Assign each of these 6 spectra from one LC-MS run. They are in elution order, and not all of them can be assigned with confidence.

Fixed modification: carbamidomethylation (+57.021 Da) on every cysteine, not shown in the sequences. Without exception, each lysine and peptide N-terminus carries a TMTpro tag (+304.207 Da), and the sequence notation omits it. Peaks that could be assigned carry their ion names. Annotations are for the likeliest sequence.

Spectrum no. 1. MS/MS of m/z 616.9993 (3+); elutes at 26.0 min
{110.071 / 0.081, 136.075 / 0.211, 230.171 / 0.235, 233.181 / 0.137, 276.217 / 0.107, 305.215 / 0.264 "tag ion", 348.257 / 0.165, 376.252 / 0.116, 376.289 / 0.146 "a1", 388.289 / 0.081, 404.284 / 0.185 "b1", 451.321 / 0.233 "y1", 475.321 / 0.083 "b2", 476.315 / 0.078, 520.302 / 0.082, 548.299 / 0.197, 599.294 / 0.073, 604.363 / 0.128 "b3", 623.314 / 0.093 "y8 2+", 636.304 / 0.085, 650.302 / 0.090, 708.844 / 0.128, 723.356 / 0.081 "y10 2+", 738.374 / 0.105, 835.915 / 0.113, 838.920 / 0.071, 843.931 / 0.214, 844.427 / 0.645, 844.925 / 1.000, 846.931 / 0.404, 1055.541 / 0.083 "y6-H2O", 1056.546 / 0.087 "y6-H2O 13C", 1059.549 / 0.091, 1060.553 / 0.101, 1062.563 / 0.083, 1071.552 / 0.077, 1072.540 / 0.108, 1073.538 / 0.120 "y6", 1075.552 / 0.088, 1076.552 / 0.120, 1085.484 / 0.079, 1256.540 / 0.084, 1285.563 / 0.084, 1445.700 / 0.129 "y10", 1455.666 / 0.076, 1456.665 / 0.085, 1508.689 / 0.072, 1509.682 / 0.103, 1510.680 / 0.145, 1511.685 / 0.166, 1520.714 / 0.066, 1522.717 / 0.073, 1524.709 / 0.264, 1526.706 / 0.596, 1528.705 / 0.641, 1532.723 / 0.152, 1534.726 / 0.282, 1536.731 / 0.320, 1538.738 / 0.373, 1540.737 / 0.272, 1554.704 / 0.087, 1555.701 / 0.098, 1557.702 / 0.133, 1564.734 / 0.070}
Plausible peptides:
* VAETANEEEVK plus a sodium ion in place of a proton (+21.982 Da), site not determined (confidence 0.25)

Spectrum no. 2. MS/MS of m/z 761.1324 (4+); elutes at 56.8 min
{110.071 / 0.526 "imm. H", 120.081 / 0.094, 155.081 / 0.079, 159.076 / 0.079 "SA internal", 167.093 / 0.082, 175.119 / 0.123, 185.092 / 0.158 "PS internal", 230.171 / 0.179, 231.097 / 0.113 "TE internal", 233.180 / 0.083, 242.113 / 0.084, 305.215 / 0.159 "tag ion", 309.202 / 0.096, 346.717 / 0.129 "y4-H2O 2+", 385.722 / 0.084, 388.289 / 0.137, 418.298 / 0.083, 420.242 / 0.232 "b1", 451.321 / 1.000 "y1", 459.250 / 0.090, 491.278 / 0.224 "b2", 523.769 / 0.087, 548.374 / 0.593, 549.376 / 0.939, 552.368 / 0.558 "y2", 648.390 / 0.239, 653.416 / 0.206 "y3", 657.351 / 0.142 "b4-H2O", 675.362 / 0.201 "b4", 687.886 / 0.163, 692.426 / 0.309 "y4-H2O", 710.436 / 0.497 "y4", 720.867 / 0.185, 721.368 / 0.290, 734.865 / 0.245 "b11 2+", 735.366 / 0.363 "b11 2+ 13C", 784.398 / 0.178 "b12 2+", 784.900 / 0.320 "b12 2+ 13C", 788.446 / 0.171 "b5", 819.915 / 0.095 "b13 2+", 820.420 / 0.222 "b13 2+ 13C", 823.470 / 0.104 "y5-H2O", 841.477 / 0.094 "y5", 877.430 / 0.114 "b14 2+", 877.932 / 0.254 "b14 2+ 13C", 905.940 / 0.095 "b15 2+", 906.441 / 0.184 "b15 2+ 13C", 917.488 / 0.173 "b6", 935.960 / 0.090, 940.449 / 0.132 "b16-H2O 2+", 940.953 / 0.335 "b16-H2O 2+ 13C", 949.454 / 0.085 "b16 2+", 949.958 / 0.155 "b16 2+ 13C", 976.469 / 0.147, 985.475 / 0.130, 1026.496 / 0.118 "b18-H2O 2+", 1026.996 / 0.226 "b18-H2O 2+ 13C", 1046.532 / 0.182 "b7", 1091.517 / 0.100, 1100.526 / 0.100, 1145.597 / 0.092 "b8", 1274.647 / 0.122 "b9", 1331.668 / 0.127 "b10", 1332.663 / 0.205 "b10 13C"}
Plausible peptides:
* DAPSLEEVEGHVADGSATEMGTTK isolated at M+2 (confidence 0.99)

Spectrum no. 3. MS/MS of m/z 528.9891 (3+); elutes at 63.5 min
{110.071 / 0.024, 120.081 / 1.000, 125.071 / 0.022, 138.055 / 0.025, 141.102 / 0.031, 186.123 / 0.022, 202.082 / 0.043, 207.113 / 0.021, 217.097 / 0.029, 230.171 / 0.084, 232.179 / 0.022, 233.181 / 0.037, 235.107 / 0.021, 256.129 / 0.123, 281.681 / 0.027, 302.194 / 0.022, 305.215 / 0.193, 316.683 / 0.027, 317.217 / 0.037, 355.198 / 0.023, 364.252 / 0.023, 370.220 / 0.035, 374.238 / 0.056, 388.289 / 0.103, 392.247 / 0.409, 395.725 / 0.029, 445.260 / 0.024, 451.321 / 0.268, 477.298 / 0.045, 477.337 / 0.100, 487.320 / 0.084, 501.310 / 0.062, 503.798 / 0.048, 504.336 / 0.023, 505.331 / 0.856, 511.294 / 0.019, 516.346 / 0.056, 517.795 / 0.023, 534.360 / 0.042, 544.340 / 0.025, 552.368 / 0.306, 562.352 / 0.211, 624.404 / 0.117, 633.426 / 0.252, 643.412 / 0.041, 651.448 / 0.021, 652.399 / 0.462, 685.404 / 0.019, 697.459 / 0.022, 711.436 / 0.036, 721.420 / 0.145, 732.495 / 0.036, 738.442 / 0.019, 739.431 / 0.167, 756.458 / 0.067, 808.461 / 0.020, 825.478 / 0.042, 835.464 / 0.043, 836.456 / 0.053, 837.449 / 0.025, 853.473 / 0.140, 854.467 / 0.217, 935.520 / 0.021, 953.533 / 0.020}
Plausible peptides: unassigned

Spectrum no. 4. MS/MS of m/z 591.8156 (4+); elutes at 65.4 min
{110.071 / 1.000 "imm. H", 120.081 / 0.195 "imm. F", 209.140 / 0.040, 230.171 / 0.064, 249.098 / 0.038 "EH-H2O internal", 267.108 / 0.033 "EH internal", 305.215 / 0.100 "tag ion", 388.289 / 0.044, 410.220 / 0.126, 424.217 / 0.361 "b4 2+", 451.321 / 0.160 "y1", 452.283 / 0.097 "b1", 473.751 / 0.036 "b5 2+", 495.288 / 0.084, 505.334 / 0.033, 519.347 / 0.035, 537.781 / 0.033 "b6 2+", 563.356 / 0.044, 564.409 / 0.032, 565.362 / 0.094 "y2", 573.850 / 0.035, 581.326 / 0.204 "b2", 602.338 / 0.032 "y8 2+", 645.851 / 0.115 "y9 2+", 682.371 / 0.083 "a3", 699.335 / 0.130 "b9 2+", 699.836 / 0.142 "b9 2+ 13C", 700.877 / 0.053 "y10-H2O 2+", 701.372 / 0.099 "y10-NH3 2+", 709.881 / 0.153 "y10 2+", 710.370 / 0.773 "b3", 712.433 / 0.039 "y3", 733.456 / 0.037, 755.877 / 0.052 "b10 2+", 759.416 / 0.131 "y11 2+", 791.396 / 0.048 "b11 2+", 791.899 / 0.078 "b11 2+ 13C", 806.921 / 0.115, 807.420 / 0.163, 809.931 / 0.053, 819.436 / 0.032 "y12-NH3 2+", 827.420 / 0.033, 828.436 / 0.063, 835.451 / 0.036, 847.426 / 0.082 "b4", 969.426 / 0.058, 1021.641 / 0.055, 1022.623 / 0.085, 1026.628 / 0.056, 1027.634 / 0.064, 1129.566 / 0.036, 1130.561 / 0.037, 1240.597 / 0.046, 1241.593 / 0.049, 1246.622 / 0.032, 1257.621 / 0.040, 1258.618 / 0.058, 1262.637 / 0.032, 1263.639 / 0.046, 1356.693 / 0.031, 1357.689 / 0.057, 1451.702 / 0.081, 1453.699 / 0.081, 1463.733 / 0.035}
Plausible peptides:
* FEEHVQSVDIAAFNK with a sodium ion in place of a proton (+21.982 Da); the site is not settled (confidence 0.90)

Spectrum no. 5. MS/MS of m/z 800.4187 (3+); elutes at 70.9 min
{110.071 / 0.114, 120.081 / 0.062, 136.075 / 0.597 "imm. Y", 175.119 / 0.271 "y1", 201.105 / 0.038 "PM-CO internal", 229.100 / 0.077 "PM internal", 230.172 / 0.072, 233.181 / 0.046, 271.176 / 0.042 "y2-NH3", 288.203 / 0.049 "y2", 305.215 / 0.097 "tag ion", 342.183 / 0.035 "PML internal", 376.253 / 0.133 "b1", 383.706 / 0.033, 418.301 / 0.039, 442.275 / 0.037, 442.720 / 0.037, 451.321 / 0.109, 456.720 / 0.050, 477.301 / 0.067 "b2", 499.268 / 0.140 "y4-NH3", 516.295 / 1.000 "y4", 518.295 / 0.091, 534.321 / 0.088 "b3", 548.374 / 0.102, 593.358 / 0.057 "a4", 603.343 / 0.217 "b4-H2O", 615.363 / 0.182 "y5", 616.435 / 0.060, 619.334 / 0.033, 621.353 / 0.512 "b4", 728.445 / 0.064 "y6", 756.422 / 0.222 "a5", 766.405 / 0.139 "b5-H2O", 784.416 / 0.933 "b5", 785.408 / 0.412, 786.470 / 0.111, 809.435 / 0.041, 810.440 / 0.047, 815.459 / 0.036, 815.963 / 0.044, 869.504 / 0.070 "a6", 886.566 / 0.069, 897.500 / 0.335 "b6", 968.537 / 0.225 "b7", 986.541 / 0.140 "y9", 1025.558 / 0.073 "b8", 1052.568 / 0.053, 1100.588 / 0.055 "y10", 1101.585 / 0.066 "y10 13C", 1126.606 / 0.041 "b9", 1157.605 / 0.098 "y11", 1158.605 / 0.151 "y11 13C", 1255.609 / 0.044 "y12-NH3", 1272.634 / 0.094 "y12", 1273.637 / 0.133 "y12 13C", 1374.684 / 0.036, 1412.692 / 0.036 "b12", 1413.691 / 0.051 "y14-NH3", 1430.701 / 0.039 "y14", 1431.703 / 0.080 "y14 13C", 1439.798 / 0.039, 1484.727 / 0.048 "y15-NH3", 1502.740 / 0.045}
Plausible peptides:
* ATGSYIAGTN(deam)GNSNGLVPMLR isolated at M+1 (confidence 0.70)
* ATGSYIAGTNGN(deam)SNGLVPMLR isolated at M+1 (confidence 0.20)

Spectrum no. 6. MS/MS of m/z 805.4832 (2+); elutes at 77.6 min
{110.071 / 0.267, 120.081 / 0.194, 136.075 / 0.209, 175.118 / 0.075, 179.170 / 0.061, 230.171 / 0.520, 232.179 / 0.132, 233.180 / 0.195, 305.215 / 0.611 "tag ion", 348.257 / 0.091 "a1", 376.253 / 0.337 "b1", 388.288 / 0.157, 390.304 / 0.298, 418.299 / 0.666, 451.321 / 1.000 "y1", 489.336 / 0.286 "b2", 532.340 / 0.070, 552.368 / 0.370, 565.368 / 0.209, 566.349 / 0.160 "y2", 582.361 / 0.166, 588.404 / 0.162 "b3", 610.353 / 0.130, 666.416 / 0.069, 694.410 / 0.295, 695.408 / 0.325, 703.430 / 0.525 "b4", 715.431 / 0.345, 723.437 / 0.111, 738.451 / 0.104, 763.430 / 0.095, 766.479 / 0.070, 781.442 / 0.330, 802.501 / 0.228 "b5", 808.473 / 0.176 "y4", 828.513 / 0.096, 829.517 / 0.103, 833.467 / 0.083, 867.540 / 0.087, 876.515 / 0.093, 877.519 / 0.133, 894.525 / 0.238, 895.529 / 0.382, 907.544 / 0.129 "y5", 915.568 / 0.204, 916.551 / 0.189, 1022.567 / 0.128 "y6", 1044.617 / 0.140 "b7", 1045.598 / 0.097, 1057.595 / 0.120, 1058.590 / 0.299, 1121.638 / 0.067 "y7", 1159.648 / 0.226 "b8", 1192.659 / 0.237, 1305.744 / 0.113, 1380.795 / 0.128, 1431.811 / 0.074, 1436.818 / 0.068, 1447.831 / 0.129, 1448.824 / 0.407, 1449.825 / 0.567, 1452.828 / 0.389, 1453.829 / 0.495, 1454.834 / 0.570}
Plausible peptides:
* ALVDVIEDK (confidence 0.65)
* ALVDVLEDK (confidence 0.30)
These differ only by I and L, which have the same mass.

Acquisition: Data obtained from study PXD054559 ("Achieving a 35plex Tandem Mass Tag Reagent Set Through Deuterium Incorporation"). organism=Homo sapiens. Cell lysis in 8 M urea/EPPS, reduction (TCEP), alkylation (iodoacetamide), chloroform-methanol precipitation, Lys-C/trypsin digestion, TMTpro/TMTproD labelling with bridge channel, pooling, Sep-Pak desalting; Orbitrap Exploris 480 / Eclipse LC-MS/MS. Sample details: material: cells. Digestion enzyme: trypsin. How were the ions fragmented? By HCD.